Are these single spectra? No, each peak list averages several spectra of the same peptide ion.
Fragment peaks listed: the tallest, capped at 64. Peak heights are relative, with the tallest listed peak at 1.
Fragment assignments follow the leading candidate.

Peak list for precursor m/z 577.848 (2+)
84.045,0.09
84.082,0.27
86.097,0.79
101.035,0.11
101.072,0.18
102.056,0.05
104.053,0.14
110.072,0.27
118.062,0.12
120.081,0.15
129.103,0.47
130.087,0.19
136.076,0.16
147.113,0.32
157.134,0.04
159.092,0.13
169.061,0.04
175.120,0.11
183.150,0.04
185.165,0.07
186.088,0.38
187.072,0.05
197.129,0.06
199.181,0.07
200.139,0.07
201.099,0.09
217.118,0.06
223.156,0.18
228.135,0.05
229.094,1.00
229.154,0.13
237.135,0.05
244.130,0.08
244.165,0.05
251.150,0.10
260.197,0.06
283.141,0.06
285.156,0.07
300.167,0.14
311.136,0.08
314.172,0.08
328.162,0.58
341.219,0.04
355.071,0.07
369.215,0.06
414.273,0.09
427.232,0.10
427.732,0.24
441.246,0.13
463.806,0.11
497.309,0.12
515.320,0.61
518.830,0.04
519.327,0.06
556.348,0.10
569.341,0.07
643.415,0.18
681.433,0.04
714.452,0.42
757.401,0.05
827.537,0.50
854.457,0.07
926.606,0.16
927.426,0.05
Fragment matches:
147.113: y1
260.197: y2
515.320: y5
643.415: y6
714.452: y7
827.537: y8
414.273: y8(2+)
926.606: y9
463.806: y9(2+)
101.035: b1
229.094: b2
328.162: b3
441.246: b4
369.215: b7(2+)
129.103: y1-H2O
130.087: y1-NH3
497.309: y5-H2O
518.830: y10-H2O(2+)
519.327: y10-NH3(2+)
311.136: b3-NH3
201.099: a2
300.167: a3
569.341: precursor-NH3(2+)
200.139: int. AK
228.135: int. QV
341.219: int. QVL
84.045: imm. Q-NH3
84.082: imm. K-NH3
86.097: imm. L/I
101.072: imm. Q
Proposed peptide: (carb)-GQVLAKPGTIK (99%)
Molecular formula: C51H91N15O15 | Theoretical neutral mass: 1153.6819 Da | Share of listed intensity explained: 67%

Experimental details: Organism: Escherichia coli. Fragmented by HCD.